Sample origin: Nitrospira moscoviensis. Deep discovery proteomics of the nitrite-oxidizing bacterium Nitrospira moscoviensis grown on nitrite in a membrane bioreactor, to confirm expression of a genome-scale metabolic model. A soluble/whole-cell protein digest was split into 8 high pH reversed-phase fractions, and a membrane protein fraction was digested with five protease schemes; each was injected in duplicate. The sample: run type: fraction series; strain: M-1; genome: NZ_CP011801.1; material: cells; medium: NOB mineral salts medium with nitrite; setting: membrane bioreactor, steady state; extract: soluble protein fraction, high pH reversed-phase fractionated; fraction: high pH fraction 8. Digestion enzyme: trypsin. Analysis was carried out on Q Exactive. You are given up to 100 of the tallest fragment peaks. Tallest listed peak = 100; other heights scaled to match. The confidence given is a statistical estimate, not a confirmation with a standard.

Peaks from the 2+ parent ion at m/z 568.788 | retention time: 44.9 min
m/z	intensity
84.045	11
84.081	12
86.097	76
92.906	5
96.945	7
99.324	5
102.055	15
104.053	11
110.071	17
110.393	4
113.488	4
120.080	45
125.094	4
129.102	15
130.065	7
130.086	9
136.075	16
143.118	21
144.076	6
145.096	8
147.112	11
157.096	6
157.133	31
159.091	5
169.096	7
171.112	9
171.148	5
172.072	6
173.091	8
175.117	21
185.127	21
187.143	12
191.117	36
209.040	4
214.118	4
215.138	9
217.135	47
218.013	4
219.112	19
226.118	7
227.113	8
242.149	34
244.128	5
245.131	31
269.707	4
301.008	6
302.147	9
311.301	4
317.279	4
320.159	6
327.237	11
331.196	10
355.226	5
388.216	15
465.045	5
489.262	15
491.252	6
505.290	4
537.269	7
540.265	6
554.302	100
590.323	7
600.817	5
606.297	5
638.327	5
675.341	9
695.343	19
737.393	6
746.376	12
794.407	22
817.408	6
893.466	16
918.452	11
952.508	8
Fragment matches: imm. K-NH3 at 84.081 | imm. F at 120.080 | y1-H2O at 129.102 | y1-NH3 at 130.086 | y1 at 147.112 | imm. W at 159.091 | a2 at 191.117 | b2 at 219.112 | TAA-H2O internal at 226.118 | TAA internal at 244.128 | y5++ at 245.131 | b3-H2O at 302.147 | b3 at 320.159 | y3 at 331.196 | y4 at 388.216 | y5 at 489.262 | y6 at 675.341 | y7 at 746.376 | y8 at 817.408 | y9 at 918.452
Putative IDs:
1) AFTAAWTGPSK	0.99
Elemental formula: C53H77N13O15
Cleavages seen: 8 of 10
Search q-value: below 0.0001
Protein's organism: Nitrospira moscoviensis
Neutral mass: 1135.561 Da
Residues whose order the peaks leave open: A1-F2, P9-S10